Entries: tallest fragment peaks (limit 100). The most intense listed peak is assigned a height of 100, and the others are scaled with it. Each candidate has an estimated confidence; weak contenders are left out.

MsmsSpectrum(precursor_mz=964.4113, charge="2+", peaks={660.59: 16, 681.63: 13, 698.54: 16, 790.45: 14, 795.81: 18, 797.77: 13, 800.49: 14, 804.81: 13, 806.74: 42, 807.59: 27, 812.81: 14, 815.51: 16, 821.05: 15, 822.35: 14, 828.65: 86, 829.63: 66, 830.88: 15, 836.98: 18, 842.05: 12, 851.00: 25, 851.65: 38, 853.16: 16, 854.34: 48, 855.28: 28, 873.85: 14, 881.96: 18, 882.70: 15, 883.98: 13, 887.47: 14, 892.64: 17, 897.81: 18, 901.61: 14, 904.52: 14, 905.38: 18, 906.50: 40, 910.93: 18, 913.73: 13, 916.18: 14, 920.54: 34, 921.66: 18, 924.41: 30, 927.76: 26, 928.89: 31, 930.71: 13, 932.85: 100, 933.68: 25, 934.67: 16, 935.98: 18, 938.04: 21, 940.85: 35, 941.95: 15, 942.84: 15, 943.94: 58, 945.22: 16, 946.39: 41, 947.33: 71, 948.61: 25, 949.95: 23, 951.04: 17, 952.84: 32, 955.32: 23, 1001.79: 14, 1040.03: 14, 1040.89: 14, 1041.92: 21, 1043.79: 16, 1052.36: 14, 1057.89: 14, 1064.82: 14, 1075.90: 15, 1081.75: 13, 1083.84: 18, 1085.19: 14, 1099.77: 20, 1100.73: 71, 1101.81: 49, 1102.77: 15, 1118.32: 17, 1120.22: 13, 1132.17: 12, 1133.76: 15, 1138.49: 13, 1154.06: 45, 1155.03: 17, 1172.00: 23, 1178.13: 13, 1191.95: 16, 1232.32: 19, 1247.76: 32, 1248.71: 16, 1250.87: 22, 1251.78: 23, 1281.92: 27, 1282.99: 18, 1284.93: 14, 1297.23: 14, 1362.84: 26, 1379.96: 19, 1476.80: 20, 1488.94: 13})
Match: TGFM[Oxidation]LDFGDDDSGLFM[Oxidation]K [fairly high, 90%]
Elemental formula: C84H122N18O30S2
Calculated mass: 1926.8016 Da
Share of listed intensity explained: 13%
Bond coverage: 5 of 16
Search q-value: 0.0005
Order not shown by the fragments: T1-L5, S12-K17
Assigned peaks: 828.65 (b7) | 1100.73 (y10) | 1101.81 (y10 M+1) | 1247.76 (y11) | 1362.84 (y12) | 1248.71 (y11 M+1) | 698.54 (y6) | 1043.79 (y9)

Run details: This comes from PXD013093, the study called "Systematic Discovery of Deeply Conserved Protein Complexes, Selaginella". Sample source (organism): Selaginella moellendorffii. Conditions of this sample: run type: fraction series; material: green tissue; extract: native protein extract, size exclusion chromatography; fraction: SEC fraction 06. The enzyme used for digestion was trypsin. Data were collected on Orbitrap Fusion Lumos. Expect fragment mass errors of up to 0.5 m/z.